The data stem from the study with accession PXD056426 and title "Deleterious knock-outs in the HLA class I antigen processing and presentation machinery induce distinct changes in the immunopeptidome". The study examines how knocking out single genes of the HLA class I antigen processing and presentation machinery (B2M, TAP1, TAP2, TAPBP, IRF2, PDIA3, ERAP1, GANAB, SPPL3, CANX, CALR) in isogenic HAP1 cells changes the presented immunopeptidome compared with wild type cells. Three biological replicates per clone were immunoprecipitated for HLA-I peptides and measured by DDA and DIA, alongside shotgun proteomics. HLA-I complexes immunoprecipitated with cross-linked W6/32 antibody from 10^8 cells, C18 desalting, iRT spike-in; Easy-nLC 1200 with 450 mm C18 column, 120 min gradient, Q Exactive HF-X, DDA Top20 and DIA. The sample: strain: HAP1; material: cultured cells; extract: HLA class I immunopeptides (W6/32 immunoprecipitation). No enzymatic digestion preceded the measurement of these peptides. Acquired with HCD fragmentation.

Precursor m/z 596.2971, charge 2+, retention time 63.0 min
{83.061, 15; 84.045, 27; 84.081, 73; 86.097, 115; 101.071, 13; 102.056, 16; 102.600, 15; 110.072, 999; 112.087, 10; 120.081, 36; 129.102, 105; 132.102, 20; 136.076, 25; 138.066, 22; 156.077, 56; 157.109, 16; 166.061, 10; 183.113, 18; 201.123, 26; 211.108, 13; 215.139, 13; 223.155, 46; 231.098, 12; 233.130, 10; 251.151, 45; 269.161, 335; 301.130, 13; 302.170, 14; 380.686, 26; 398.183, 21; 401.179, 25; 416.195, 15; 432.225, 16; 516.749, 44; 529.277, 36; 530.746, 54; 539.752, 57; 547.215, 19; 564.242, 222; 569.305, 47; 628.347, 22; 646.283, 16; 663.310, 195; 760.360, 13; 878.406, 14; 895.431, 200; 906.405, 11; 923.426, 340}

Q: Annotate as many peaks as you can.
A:
  132.102 y1+ +I
  269.161 y2+ +H
  432.225 y3+ +Y
  529.277 y4+ +P
  628.347 y5+ +V
  564.242 b4+
  663.310 b5+ +V
  760.360 b6+ +P
  380.686 b6++
  923.426 b7+ +Y
  530.746 b8++ +H
  251.151 y2-H2O+
  547.215 b4-NH3+
  646.283 b5-NH3+
  906.405 b7-NH3+
  895.431 a7+
  301.130 int YH
  398.183 int PYH
  84.045 immonium E-H2O
  86.097 immonium L/I
  102.056 immonium E
  110.072 immonium H
  112.087 immonium R-NH3
  136.076 immonium Y

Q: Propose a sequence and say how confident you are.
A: REYDVPYHI
Confidence in the match: 99%

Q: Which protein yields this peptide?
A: DNA polymerase epsilon catalytic subunit A (POLE, Q07864), residues 222 to 230.

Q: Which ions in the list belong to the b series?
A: b4, b5, b6, b7 and b8.

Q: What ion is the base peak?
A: The m/z 110.072 peak is immonium H, meaning the immonium ion of histidine.

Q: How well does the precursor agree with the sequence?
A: The calculated m/z comes out at 596.2933, for an error of +6.4 ppm.